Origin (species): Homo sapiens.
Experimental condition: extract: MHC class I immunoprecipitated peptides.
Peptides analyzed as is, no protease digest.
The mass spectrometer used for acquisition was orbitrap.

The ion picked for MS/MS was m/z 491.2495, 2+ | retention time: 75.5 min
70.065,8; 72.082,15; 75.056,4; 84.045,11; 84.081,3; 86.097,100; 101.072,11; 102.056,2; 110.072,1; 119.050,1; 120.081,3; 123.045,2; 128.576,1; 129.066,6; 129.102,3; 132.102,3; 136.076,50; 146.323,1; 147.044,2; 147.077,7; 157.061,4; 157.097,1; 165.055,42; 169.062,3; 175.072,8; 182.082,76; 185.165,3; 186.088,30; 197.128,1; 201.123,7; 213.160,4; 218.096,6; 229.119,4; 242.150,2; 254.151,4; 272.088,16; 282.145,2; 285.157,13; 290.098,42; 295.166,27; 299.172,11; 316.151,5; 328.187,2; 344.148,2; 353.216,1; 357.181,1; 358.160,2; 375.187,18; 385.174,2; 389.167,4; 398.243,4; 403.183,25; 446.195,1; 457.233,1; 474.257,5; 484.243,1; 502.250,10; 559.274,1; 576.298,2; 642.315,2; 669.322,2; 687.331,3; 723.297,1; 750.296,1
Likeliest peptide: SSDIVGQLY (confidence 99%)
Modifications: none
Elemental formula: C43H68N10O16
Precursor error: +3.0 ppm
Bond coverage: 7 of 8
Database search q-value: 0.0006
Precursor neutral mass: 980.484 Da
Order not fixed by the main ion series: none
Matched peaks:
70.065,8 ?; 72.082,15 Imm-V; 75.056,4 ?; 84.045,11 Imm-Q-NH3; 84.081,3 ?; 86.097,100 Imm-L/I; 101.072,11 Imm-Q; 102.056,2 ?; 110.072,1 ?; 119.050,1 ?; 120.081,3 ?; 123.045,2 ?; 128.576,1 ?; 129.066,6 ?; 129.102,3 internal VG-CO; 132.102,3 ?; 136.076,50 Imm-Y; 146.323,1 ?; 147.044,2 ?; 147.077,7 a2; 157.061,4 b2-H2O; 157.097,1 internal VG; 165.055,42 ?; 169.062,3 ?; 175.072,8 b2; 182.082,76 y1; 185.165,3 internal IV-CO; 186.088,30 internal GQ; 197.128,1 ?; 201.123,7 internal DI-CO; 213.160,4 internal IV; 218.096,6 ?; 229.119,4 internal DI; 242.150,2 internal QL; 254.151,4 ?; 272.088,16 b3-H2O; 282.145,2 ?; 285.157,13 internal VGQ; 290.098,42 b3; 295.166,27 y2; 299.172,11 internal GQL; 316.151,5 internal SDI; 328.187,2 internal DIV; 344.148,2 ?; 353.216,1 ?; 357.181,1 ?; 358.160,2 ?; 375.187,18 a4; 385.174,2 b4-H2O; 389.167,4 ?; 398.243,4 internal IVGQ; 403.183,25 b4; 446.195,1 ?; 457.233,1 ?; 474.257,5 a5; 484.243,1 b5-H2O; 502.250,10 b5; 559.274,1 b6; 576.298,2 ?; 642.315,2 ?; 669.322,2 b7-H2O; 687.331,3 b7; 723.297,1 ?; 750.296,1 ?